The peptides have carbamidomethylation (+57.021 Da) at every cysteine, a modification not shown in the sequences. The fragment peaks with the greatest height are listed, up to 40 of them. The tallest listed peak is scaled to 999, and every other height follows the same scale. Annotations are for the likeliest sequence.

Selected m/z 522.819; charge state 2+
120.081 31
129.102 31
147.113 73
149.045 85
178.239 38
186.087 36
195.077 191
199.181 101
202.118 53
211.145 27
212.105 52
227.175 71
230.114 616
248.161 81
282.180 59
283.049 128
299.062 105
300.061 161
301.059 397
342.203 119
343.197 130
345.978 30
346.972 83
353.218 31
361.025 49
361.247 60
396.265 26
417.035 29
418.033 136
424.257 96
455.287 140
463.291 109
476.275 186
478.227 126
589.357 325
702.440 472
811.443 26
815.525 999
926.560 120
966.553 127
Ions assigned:
147.113	y1
248.161	y2
361.247	y3
476.275	y4
589.357	y5
702.440	y6
815.525	y7
230.114	b2
343.197	b3
129.102	y1-H2O
926.560	y8-NH3
463.291	y8-H2O++
212.105	b2-H2O
202.118	a2
199.181	LL-CO internal
227.175	LL internal
342.203	LID internal
455.287	LLID internal
Sequence: TQLLIDLTK (high, 99%)
Calculated monoisotopic mass: 1043.6227 Da; Share of listed intensity explained: 65%; Bond coverage: 7 of 8; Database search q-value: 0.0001; Measured neutral mass: 1043.623 Da

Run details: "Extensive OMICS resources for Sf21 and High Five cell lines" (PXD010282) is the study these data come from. Species listed for the study: Spodoptera frugiperda and Trichoplusia ni. Sample details: strain: High Five; material: cells; extract: tryptic peptides, high pH reversed-phase prefractionated; method: MaxQuant Andromeda peak list, HCD FTMS. Peptides were produced with trypsin as the protease. Processing: isotope clusters collapsed and converted to charge 1; other peaks left as measured.